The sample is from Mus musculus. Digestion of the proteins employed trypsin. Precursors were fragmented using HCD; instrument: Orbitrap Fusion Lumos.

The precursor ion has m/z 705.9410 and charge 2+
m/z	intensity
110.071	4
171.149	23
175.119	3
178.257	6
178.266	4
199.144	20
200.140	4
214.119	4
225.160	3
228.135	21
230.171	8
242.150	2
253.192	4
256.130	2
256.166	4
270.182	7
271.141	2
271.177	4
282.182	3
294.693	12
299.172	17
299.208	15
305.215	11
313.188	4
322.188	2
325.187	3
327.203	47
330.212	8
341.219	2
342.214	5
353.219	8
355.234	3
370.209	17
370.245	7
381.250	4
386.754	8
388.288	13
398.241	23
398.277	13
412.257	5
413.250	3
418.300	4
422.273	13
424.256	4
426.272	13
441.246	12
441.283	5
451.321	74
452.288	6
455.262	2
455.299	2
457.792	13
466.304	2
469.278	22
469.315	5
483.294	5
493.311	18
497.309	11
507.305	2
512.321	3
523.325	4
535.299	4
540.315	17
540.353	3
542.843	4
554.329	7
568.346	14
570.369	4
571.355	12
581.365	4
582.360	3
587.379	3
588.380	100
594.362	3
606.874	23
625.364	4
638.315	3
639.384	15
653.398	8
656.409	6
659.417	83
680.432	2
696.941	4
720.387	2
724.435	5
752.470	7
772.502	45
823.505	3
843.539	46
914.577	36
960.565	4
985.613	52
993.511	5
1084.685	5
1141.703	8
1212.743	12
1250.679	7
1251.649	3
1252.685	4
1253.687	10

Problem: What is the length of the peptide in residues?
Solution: 12 residues in total.

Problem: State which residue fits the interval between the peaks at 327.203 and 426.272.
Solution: A residue mass of 99.068, that of valine (V), matches the observed gap of 99.069.

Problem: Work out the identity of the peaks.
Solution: y1 +K[TMTpro] = 451.321; y2 +H = 588.380; y3 +A = 659.417; y4 +L = 772.502; y5 +A = 843.539; y6 +A = 914.577; y6 2+ = 457.792; y7 +A = 985.613; y7 2+ = 493.311; y8 +V = 1084.685; y8 2+ = 542.843; y9 +G = 1141.703; y9 2+ = 571.355; y10 +A = 1212.743; y10 2+ = 606.874; y11 2+ +V = 656.409; b2 +VV = 199.144; b3 +A = 270.182; b4 +G = 327.203; b5 +V = 426.272; b6 +A = 497.309; b7 +A = 568.346; b8 +A = 639.384; b9 +L = 752.470; b10 +A = 823.505; b11 +H = 960.565; y2-H2O = 570.369; a2 = 171.149; a4 = 299.208; a5 = 398.277; a6 = 469.315; a7 = 540.353; prec-H2O 2+ = 696.941; internal AAA = 214.119; internal VAG = 228.135; internal VAA = 242.150; internal AAL = 256.166; internal AGVA = 299.172; internal VAAA = 313.188; internal LAH = 322.188; imm. H = 110.071; intact tag = 305.215

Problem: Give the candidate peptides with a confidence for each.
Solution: VVAGVAAALAHK[TMTpro]
Probability correct: 0.99
Alternative assignments: none in contention

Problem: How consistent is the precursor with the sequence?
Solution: The expected m/z is 705.9412, making the error -0.3 ppm.

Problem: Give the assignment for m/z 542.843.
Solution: Peak m/z 542.843 -> y8 2+: the last 8 residues (VAAALAHK), charge 2+.